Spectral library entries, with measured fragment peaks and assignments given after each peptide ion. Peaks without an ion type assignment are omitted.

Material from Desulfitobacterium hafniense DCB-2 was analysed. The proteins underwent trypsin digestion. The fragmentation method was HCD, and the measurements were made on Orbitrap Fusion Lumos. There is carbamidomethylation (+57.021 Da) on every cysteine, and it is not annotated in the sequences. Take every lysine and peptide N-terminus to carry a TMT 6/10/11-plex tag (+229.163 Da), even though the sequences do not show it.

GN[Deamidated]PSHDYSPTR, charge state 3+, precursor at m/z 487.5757
110.072 91 imm(H)
158.094 5 y1-NH3
175.120 28 y1
225.100 5 internal-SH
230.172 23 intact tag
251.105 6 internal-YS
253.095 13 internal-HD
259.142 5 y2-NH3
287.194 8 b1
356.196 21 y3-NH3
373.222 14 y3
402.222 100 b2
419.702 13 b6++
437.181 5 internal-N[Deamidated]PSH
438.207 9 y7++
443.228 7 y4-NH3
460.255 16 y4
499.275 12 b3
558.313 24 a4
568.298 15 b4-H2O
586.308 39 b4
605.308 5 y5-H2O
623.319 48 y5
738.346 40 y6
875.407 7 y7
962.438 6 y8
Certainty: very high

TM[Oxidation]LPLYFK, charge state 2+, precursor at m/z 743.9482
230.172 100 intact tag
303.226 18 a1
331.221 37 b1
374.210 11 internal-PLY
376.280 37 y1
414.259 41 b2-CH4SO
478.258 12 b2
523.350 26 y2
527.345 37 b3-CH4SO
563.347 16 a3
591.343 13 b3
686.414 37 y3
711.949 99 precursor-CH4SO++
737.483 22 b5-CH4SO
799.497 9 y4
896.553 94 y5
900.552 16 b6-CH4SO
1009.637 9 y6
1092.675 12 y7-CH4SO
Certainty: very high

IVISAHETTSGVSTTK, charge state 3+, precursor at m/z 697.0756
110.072 90 imm(H)
230.172 32 intact tag
267.111 10 internal-HE
315.262 7 a1
343.258 17 b1
376.279 21 y1
425.775 39 b6++
442.327 24 b2
477.328 24 y2
490.297 40 b7++
531.816 17 b8-H2O++
540.821 18 b8++
555.412 22 b3
578.376 22 y3
582.340 7 b9-H2O++
624.434 18 b4-H2O
642.445 55 b4
654.368 10 b11-H2O++
665.409 66 y4
685.487 11 a5
695.472 35 b5-H2O
713.482 100 b5
764.478 14 y5
821.500 29 y6
850.542 10 b6
908.533 28 y7
979.585 7 b7
1009.581 19 y8
1110.630 20 y9
1239.673 8 y10
Certainty: very high

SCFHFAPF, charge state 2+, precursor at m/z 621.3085
110.072 76 imm(H)
120.082 39 imm(F)
141.103 6 internal-AP-CO
166.087 5 y1
169.099 5 internal-AP
230.172 11 intact tag
263.141 73 y2
289.209 4 a1
317.205 8 b1
381.187 44 b4++
449.242 11 a2
454.722 5 b5++
477.237 66 b2
596.311 56 a3
624.306 100 b3
733.371 32 a4
761.366 63 b4
880.441 14 a5
908.435 16 b5
979.468 5 b6
Certainty: very high

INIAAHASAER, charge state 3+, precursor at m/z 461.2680
110.072 100 imm(H)
158.094 7 y1-NH3
175.121 29 y1
181.110 11 internal-AH-CO
209.105 20 internal-AH
230.173 27 intact tag
280.143 6 internal-AAH
287.138 6 y2-NH3
315.263 9 a1
335.671 15 y6++
343.258 20 b1
429.307 5 a2
457.302 85 b2
515.263 5 y5-H2O
533.273 72 y5
542.392 27 a3
570.388 57 b3
613.430 6 a4
641.425 62 b4
670.333 21 y6
684.468 7 a5
712.463 42 b5
741.371 16 y7
812.408 9 y8
Certainty: very high